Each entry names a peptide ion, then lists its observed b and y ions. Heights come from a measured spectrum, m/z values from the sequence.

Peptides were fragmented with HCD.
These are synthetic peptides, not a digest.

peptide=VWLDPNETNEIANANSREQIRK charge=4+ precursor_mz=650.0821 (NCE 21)
286.155 49 b2
399.239 7 b3
510.278 3 y13^3
514.266 12 b4
548.292 8 y14^3
608.331 12 y10^2
643.850 46 y11^2
695.354 51 y18^3
700.392 23 y12^2
725.362 3 b6
733.696 34 y19^3
764.913 13 y13^2
771.391 100 y20^3
821.935 17 y14^2
833.418 14 y21^3
854.404 10 b7
872.458 7 y15^2
955.452 3 b8
1198.537 7 b10

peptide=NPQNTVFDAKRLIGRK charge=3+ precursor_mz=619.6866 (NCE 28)
147.113 14 y1
212.103 12 b2
340.162 16 b3
360.235 2 y3
454.204 7 b4
471.322 28 y8^2
528.835 7 y9^2
602.370 35 y10^2
651.904 26 y11^2
702.428 40 y12^2
759.449 100 y13^2
823.478 30 y14^2
872.005 5 y15^2
916.416 2 b8

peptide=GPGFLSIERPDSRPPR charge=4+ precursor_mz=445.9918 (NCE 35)
155.081 8 b2
175.119 4 y1
212.103 3 b3
306.682 100 y5^2
369.224 7 y3
412.722 1 y7^2
437.237 2 y11^3
474.932 6 y12^3
490.773 1 y8^2
523.955 3 y13^3
542.962 19 y14^3
612.358 1 y5
655.352 4 y11^2
711.894 2 y12^2

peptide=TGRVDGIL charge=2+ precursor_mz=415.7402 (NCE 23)
132.102 90 y1
245.186 3 y2
293.651 2 b6^2
315.178 1 b3
350.193 6 b7^2
414.246 2 b4
529.273 5 b5
586.294 39 b6
699.378 100 b7

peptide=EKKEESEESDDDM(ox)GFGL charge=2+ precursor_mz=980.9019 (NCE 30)
132.102 16 y1
189.123 83 y2
258.145 20 b2
336.192 59 y3
386.240 23 b3
393.213 22 y4
515.282 49 b4
540.249 58 y5
596.254 7 b10^2
644.325 62 b5
653.768 9 b11^2
655.276 19 y6
711.281 63 b12^2
731.357 36 b6
784.799 52 b13^2
813.310 93 b14^2
860.400 58 b7
886.844 100 b15^2
915.355 61 b16^2
916.381 13 y16^2
989.442 81 b8
1076.474 28 b9
1101.404 11 y10
1191.501 47 b10
1306.528 56 b11
1421.555 68 b12
1568.590 17 b13
1625.612 18 b14
1703.659 8 y15

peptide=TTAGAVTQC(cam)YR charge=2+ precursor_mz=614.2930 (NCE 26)
203.103 26 b2
274.140 2 b3
331.161 7 b4
338.182 5 y2
402.198 15 b5
413.697 2 y6^2
449.216 2 y7^2
477.727 2 y8^2
498.213 12 y3
501.267 8 b6
513.245 20 y9^2
563.769 5 y10^2
602.314 2 b7
626.271 22 y4
727.319 100 y5
826.388 65 y6
897.425 20 y7
954.446 68 y8
1025.483 77 y9
1126.531 2 y10

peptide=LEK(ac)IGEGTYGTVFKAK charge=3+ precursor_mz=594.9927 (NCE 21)
147.113 2 y1
243.134 28 b2
375.729 5 y7^2
413.239 36 b3
457.261 8 y8^2
493.313 7 y4
507.785 4 y9^2
526.324 14 b4
536.295 10 y10^2
545.774 2 b10^2
592.382 3 y5
629.327 53 y12^2
685.869 56 y13^2
693.429 4 y6
712.388 3 b6
750.451 23 y7
769.409 3 b7
770.922 100 y14^2
835.443 27 y15^2
870.457 8 b8
913.514 8 y8

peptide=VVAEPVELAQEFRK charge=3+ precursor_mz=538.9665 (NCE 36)
147.113 2 y1
199.144 51 b2
270.181 11 b3
303.214 7 y2
389.714 3 y6^2
399.224 3 b4
446.256 5 y7^2
450.282 22 y3
510.777 14 y8^2
560.311 11 y9^2
579.325 18 y4
608.838 100 y10^2
673.359 3 y11^2
707.383 40 y5
708.878 5 y12^2
724.388 2 b7
778.421 79 y6
891.505 61 y7
1020.547 87 y8
1119.616 24 y9
1216.668 37 y10

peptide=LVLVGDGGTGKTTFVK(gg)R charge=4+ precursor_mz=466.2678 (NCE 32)
175.119 11 y1
213.160 62 b2
258.666 1 y3^2
326.244 11 b3
332.200 2 y4^2
417.257 25 y2
425.312 2 b4
482.334 1 b5
497.296 3 y7^2
516.325 21 y3
525.806 10 y8^2
576.330 11 y9^2
597.361 2 b6
604.841 10 y10^2
633.352 37 y11^2
663.394 17 y4
690.865 21 y12^2
719.376 100 y13^2
764.441 20 y5
768.910 33 y14^2
865.489 38 y6
993.584 5 y7
1050.605 9 y8
1151.653 1 y9

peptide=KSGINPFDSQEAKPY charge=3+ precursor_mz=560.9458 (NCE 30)
182.081 30 y1
250.645 3 b5^2
279.134 81 y2
299.171 9 b6^2
386.240 13 b4
407.229 15 y3
411.703 4 y7^2
430.219 7 b8^2
473.735 11 b9^2
478.266 24 y4
500.283 100 b5
591.277 9 y10^2
597.336 18 b6
602.286 5 b11^2
607.309 38 y5
735.367 10 y6
744.404 14 b7
822.399 17 y7
859.431 38 b8
937.426 28 y8
946.463 7 b9
1074.521 4 b10
1274.601 6 b12

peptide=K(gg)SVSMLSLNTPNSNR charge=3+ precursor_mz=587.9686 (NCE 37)
175.119 33 y1
294.148 15 y5^2
376.194 9 y3
429.246 6 b3
490.237 21 y4
516.278 19 b4
587.290 100 y5
647.318 20 b5
688.337 17 y6
760.402 18 b6
802.380 36 y7
847.434 14 b7
915.464 6 y8
1002.496 6 y9